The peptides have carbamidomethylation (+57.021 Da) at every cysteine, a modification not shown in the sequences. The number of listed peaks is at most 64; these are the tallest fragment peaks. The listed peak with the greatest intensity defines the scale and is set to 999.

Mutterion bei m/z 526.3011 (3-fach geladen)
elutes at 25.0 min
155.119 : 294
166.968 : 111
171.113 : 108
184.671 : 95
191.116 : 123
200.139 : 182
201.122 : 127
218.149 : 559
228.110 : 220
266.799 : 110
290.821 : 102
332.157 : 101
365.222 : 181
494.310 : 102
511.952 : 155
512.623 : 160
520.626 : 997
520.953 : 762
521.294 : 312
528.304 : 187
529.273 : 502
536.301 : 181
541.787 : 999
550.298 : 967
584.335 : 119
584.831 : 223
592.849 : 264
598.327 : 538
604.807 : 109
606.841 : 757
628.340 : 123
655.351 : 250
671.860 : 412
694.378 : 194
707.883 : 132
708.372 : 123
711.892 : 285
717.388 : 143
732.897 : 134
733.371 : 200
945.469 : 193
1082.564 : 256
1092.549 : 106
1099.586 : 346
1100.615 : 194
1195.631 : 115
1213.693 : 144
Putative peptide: [Delta:H(2)C(2)]-KLSRPFQSEIFAK
Probability: 90%
Other possibilities: nothing close
Mods: an acetaldehyde adduct on the N-terminus; Theoretical neutral mass: 1575.8773 Da; Bonds covered: 6 of 12; From protein: Mitogen-activated protein kinase 13 (MAPK13, O15264); Protein's organism: Homo sapiens; Order taken from the database: S3-Q7, S8-E9, A12-K13
Marked peaks: 155.119: b1, 200.139: y2-H2O, 201.122: y2-NH3, 218.149: y2, 365.222: y3, 494.310: b4-NH3, 520.626: precursor-NH3 3+, 541.787: b9-NH3 2+, 550.298: b9 2+, 598.327: b10-NH3 2+, 606.841: b10 2+, 655.351: y11 2+, 671.860: b11-NH3 2+, 694.378: y6, 711.892: y12 2+, 1082.564: b9-NH3, 1099.586: b9, 1195.631: b10-NH3

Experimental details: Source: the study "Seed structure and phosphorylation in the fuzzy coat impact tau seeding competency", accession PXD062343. Organism: Homo sapiens. The sample: treatment: GSK3 beta + SAPK4 (MAPK13) + CK1 delta kinases. Cleaved with trypsin. Setup: Orbitrap Exploris 480, HCD.